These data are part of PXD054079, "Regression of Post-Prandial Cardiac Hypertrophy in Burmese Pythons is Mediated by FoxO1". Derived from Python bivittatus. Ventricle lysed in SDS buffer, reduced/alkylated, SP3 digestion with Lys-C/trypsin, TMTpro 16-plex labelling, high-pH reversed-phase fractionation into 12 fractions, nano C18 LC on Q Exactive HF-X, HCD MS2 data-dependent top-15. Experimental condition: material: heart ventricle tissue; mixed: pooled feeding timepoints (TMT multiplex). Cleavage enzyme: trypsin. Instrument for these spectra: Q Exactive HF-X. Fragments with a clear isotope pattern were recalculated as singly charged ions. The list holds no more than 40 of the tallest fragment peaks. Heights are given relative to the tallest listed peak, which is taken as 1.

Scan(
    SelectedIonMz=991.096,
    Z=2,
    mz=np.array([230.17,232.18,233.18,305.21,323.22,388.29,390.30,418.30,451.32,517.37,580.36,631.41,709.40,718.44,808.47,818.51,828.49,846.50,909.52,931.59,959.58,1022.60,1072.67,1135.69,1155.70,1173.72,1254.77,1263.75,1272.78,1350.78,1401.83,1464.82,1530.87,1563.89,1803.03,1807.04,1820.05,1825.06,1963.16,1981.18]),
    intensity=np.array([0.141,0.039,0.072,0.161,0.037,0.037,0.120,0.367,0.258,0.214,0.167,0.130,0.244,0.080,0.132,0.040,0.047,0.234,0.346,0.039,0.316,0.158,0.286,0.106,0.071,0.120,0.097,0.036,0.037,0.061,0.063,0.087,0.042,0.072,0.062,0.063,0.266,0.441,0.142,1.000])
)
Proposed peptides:
1. [+304.2071]-LVNSQLITVEEK[+304.2071]	high
Modifications: a TMTpro tag on the N-terminus and a TMTpro tag on K12 | Molecular formula: C76[13C]14H155N17[15N]4O27 | Theoretical neutral mass: 1980.1752 Da | Intensity explained: 80% | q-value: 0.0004 | Measured neutral mass: 1980.177 Da
Marked peaks: 1981.18 precursor; 418.30 b1; 909.52 y5; 959.58 b6; 1072.67 b7; 451.32 y1; 709.40 y3; 846.50 b5; 517.37 b2; 580.36 y2; 305.21 tag ion; 1022.60 y6; 808.47 y4; 631.41 b3; 390.30 a1; 1173.72 b8; 1135.69 y7; 1254.77 b9-H2O; 1464.82 y10; 718.44 b4; 1563.89 y11; 1155.70 b8-H2O; 1401.83 b10; 1350.78 y9; 828.49 b5-H2O; 1530.87 b11; 818.51 a5; 931.59 a6; 1272.78 b9; 1263.75 y8